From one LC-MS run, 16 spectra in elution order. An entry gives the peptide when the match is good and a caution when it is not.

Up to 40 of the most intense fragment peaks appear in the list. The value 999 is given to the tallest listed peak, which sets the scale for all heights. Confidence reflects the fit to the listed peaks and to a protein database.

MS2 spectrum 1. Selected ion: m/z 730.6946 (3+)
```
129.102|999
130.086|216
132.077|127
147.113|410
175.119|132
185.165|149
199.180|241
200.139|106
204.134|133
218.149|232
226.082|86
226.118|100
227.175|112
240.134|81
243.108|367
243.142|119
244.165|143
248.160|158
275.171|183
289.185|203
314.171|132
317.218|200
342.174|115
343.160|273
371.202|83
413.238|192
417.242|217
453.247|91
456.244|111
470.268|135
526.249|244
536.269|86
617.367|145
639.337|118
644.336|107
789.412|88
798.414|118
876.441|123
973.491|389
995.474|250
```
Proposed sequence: unidentified

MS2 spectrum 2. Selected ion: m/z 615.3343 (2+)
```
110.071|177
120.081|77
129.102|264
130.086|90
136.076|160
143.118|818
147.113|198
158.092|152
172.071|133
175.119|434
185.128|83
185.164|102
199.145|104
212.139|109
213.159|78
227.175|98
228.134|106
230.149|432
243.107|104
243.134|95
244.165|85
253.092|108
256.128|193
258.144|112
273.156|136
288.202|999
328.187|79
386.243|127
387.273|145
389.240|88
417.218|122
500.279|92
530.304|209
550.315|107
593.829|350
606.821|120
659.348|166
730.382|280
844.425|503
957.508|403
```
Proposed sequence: (carb)-TKLNAELANGR
Confidence: 60%
Runners-up: TK(carb)LNAELANGR - 15%; TK(carb)LNAEIANGR - 15%
Peak assignments (first sequence):
  158.09 y1-NH3
  175.12 y1
  243.11 internal ANG
  256.13 b2-NH3
  273.16 b2
  386.24 b3
  417.22 y4
  500.28 b4
  530.30 y5
  606.82 precursor-NH3 2+
  659.35 y6
  730.38 y7
  844.43 y8
  957.51 y9

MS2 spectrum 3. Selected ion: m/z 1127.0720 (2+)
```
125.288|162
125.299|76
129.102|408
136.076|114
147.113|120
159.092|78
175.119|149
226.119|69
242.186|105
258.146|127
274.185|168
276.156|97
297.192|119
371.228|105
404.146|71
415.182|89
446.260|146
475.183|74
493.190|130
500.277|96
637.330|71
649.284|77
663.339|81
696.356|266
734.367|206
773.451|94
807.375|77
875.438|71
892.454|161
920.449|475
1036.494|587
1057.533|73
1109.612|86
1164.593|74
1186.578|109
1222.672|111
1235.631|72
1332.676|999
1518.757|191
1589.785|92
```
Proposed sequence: LKEEYAWPAKPQDSYGLEK via the M+1 peak
Confidence: 99%
Runners-up: -
Backbone bonds with an ion: 13 of 18; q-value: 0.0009
Peak assignments:
  129.10 y1-H2O
  136.08 immonium Y
  147.11 y1
  159.09 immonium W
  226.12 internal PQ
  242.19 b2
  258.15 y2-H2O
  276.16 y2
  297.19 internal PAK
  371.23 b3
  446.26 y4
  493.19 internal EEYA
  500.28 b4
  637.33 internal PAKPQD
  663.34 b5
  696.36 y6
  734.37 b6
  892.45 a7
  920.45 b7
  1036.49 y9
  1164.59 y10
  1235.63 y11
  1332.68 y12
  1518.76 y13
  1589.79 y14

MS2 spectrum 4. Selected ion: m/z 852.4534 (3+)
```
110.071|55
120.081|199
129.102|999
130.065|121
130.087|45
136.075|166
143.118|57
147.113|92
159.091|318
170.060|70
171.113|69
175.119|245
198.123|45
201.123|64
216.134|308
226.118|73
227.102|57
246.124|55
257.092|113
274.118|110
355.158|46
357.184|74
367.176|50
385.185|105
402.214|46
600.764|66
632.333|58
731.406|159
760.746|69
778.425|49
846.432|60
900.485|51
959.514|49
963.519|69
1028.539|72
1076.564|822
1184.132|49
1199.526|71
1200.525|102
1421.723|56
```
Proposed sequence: WSKPEQLERPTLELDVLNTER via the M+2 peak
Confidence: 99%
Runners-up: -
Backbone bonds with an ion: 10 of 20; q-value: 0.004; Protein: SKI-interacting protein SKIP SNW domain-containing protein (PCOR1329_LOCUS46796, A0ABN9UEK4)
Peak assignments:
  159.09 immonium W
  175.12 y1
  198.12 internal SK-H2O
  216.13 internal SK
  227.10 internal PE
  246.12 a2
  274.12 b2
  355.16 internal PEQ
  385.19 b3-NH3
  402.21 b3
  632.33 y5
  731.41 y6
  760.75 y19 3+
  778.43 y13 2+
  846.43 y7
  959.51 y8
  963.52 y16 2+
  1076.56 y18 2+
  1184.13 y20 2+

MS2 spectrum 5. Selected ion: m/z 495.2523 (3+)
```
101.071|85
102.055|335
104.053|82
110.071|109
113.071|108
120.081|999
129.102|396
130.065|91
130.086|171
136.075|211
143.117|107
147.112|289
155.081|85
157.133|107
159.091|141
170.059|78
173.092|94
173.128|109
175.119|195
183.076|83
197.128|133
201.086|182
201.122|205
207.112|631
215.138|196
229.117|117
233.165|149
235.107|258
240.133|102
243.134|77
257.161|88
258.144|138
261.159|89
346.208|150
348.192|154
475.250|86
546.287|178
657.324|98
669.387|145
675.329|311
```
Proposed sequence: no confident match

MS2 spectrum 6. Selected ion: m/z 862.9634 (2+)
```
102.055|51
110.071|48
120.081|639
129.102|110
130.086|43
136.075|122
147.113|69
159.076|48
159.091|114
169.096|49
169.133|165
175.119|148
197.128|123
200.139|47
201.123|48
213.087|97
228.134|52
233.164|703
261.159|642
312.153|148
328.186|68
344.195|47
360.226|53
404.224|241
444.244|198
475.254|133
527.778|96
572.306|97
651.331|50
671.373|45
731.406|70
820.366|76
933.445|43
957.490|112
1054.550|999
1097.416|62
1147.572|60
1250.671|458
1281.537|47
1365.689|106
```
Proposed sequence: none found

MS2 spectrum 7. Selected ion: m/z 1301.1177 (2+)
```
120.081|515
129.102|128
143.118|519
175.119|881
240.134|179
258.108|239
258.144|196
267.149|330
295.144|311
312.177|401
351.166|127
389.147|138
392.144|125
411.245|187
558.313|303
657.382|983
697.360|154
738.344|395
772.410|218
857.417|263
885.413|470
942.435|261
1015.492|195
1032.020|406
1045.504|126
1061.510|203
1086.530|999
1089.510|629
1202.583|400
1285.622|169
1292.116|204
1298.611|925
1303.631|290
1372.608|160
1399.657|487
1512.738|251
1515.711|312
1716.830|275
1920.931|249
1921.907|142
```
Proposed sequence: no reliable match

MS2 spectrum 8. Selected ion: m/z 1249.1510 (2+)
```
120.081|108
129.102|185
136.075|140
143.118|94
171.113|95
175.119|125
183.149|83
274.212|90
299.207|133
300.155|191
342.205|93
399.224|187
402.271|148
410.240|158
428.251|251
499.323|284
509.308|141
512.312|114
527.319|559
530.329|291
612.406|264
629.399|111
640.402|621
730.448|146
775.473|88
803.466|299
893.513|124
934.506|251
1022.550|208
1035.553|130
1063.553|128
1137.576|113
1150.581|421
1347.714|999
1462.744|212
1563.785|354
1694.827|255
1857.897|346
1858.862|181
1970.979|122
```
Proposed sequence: unassigned

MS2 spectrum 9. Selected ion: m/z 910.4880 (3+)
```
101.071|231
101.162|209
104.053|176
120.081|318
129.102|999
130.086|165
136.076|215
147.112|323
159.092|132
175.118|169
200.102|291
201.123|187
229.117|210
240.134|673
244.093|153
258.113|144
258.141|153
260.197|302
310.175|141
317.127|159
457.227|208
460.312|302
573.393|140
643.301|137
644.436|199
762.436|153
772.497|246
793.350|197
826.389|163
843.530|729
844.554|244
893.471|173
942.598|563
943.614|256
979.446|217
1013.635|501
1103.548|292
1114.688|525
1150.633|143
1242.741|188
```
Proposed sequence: EKNEETIKDAQEAQTAVAQALTVLK via the M+1 peak
Confidence: 98%
Runners-up: -
Backbone bonds with an ion: 12 of 24; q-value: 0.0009; Protein: Uncharacterized protein (PCOR1329_LOCUS41993, A0ABN9TSY4)
Peak assignments:
  101.07 immonium Q
  129.10 y1-H2O
  130.09 y1-NH3
  147.11 y1
  200.10 internal AQ
  201.12 internal TV
  240.13 b2-H2O
  244.09 internal NE
  258.14 b2
  260.20 y2
  460.31 y4
  573.39 y5
  644.44 y6
  772.50 y7
  826.39 b7-H2O
  843.53 y8
  942.60 y9
  1013.64 y10
  1114.69 y11
  1242.74 y12

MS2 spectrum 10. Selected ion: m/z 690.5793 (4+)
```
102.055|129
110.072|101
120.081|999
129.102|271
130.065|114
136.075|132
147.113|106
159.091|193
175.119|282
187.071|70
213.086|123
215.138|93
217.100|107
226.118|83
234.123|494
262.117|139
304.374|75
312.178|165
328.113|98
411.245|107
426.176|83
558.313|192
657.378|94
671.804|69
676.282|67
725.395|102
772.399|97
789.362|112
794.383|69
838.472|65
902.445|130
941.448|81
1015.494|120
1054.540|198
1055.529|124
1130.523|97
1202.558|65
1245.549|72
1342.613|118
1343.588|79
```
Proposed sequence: unknown

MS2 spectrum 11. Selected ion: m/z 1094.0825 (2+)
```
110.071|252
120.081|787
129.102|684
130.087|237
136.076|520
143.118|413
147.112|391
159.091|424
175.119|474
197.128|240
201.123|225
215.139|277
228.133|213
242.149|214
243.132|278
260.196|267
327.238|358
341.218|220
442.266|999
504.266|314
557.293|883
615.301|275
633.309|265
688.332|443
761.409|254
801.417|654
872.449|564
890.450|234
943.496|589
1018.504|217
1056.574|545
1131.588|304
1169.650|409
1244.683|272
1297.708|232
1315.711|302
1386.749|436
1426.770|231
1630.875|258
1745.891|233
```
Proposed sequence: K(me)AIDDMIAALLQEKEDEIK
Confidence: 85%
Runners-up: other - 15%
Backbone bonds with an ion: 15 of 18; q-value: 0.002; Protein: Uncharacterized protein (PCOR1329_LOCUS7993, A0ABN9Q5C0)
Peak assignments:
  129.10 y1-H2O
  130.09 y1-NH3
  147.11 y1
  197.13 b2-NH3
  215.14 internal EI-CO
  242.15 internal LQ
  243.13 internal EI
  260.20 y2
  327.24 b3
  442.27 b4
  504.27 y4
  557.29 b5
  615.30 y5-H2O
  633.31 y5
  688.33 b6
  761.41 y6
  801.42 b7
  872.45 b8
  890.45 y7
  943.50 b9
  1018.50 y8
  1056.57 b10
  1131.59 y9
  1169.65 b11
  1244.68 y10
  1297.71 b12
  1315.71 y11
  1386.75 y12
  1426.77 b13
  1630.88 y14
  1745.89 y15

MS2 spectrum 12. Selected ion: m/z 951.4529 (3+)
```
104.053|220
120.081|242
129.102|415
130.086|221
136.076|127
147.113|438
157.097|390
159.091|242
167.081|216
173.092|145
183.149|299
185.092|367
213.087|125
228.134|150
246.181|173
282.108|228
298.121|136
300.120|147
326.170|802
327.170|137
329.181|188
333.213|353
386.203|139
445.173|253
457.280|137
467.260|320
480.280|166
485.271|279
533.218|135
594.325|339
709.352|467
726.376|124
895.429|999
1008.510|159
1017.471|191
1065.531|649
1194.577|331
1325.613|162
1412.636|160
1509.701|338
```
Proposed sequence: GVATGVSTATGDPIDPAM(ox)EGIWDNFSVK via the M+1 peak
Confidence: 65%
Runners-up: GVATGVSTATGDPIDP(ox)AMEGIWDNFSVK via the M+1 peak - 30%
Too few site-determining ions to place the modification firmly.
Protein: T-complex protein 1 subunit zeta (PCOR1329_LOCUS58610, A0ABN9VJF4)
Peak assignments (first sequence):
  104.05 immonium M
  120.08 immonium F
  129.10 a2
  130.09 y1-NH3
  147.11 y1
  157.10 b2
  159.09 immonium W
  173.09 internal AT
  185.09 internal DP-CO
  213.09 internal DP
  228.13 b3
  246.18 y2
  326.17 internal DPI
  329.18 b4
  333.21 y3
  386.20 b5
  445.17 internal PAM(ox)E
  467.26 b6-H2O
  480.28 y4
  485.27 b6
  594.33 y5
  709.35 y6
  726.38 b9-H2O
  895.43 y7
  1008.51 y8
  1065.53 y9
  1194.58 y10
  1412.64 y12
  1509.70 y13

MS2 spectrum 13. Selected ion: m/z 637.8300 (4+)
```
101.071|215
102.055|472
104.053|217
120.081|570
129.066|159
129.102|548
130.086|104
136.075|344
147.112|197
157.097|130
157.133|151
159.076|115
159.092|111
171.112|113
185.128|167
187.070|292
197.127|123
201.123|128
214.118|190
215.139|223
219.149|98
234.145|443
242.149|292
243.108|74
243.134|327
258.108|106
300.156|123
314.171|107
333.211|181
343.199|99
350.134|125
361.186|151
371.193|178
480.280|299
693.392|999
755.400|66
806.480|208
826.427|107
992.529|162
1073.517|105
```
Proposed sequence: GAIEMEVNKVN(deam)QELGEIGGVFVSK
Confidence: 35%
Runners-up: GAIEMEVN(deam)KVNQELGEIGGVFVSK - 30%; GAIEMEVNKVNQ(deam)ELGEIGGVFVSK - 15%; GAIEMEVNKVNQELGEIGGVFVSK via the M+1 peak - 5%; other - 15%
Peak assignments (first sequence):
  101.07 a2
  102.06 immonium E
  104.05 immonium M
  120.08 immonium F
  129.07 b2
  129.10 y1-H2O
  130.09 y1-NH3
  147.11 y1
  157.10 internal GV
  157.13 internal AI-CO
  159.08 internal GE-CO
  171.11 internal LG
  185.13 internal AI
  187.07 internal GE
  214.12 internal VN
  215.14 internal IE-CO
  234.15 y2
  242.15 b3
  243.13 internal IE
  258.11 internal QE
  300.16 internal ELG
  314.17 internal AIE
  333.21 y3
  343.20 a4
  361.19 internal GGVF
  371.19 b4
  480.28 y4
  693.39 y7
  806.48 y8
  992.53 y10

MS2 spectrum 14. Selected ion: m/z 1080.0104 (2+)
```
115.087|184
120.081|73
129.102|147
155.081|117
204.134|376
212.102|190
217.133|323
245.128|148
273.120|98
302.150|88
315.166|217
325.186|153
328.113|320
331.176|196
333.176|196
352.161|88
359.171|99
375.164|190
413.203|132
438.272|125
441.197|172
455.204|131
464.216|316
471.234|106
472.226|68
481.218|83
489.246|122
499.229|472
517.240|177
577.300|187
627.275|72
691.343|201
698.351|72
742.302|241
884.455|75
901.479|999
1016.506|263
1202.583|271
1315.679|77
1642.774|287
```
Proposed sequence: not identified

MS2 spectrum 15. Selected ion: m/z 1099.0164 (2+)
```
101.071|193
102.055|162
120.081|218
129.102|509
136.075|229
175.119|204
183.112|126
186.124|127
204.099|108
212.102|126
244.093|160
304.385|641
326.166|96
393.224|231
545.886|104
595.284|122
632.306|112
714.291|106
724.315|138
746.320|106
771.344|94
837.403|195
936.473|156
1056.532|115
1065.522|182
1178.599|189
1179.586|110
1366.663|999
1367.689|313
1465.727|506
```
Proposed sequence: GM(ox)GGEAGGVVGMLEVIESDFAR
Confidence: 90%
Runners-up: -
Backbone bonds with an ion: 10 of 21; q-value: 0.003; Protein: Uncharacterized protein (PCOR1329_LOCUS75424, A0ABN9XDU6); Peptide ends: one end was not made by the enzyme
Peak assignments:
  102.06 immonium E
  120.08 immonium F
  175.12 y1
  244.09 internal GGE
  393.22 y3
  595.28 y5
  714.29 b9-H2O
  724.32 y6
  837.40 y7
  936.47 y8
  1065.52 y9
  1178.60 y10
  1366.66 y12
  1465.73 y13

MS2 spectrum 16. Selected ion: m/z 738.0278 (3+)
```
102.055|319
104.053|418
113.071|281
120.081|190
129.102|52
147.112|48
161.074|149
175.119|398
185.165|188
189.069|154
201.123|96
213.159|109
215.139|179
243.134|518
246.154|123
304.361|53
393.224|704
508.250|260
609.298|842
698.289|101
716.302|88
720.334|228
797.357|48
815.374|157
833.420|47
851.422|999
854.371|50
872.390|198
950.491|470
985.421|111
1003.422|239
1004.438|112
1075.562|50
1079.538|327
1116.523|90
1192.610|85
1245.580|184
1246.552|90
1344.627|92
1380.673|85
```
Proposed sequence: GMGGEAGGVVGM(ox)LEVIETDFAR via the M+1 peak
Confidence: 90%
Runners-up: -
Backbone bonds with an ion: 13 of 21; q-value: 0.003
Peak assignments:
  102.06 immonium E
  104.05 immonium M
  120.08 immonium F
  161.07 a2
  175.12 y1
  185.17 internal VI-CO
  189.07 b2
  213.16 internal VI
  215.14 internal LE-CO
  243.13 internal LE
  246.15 y2
  393.22 y3
  508.25 y4
  609.30 y5
  698.29 b9-H2O
  716.30 b9
  720.33 y6-H2O
  797.36 b10-H2O
  815.37 b10
  833.42 y7-H2O
  851.42 y7
  872.39 b11
  950.49 y8
  1079.54 y9
  1192.61 y10

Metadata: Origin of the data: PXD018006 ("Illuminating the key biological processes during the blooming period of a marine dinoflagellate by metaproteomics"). Sample from Prorocentrum donghaiense. Sample details: material: cells (field phytoplankton); setting: coastal sea, dinoflagellate bloom area; extract: tryptic peptides, high-pH reversed-phase fraction. Digestion: trypsin. Spectra were recorded on Q Exactive HF using HCD fragmentation.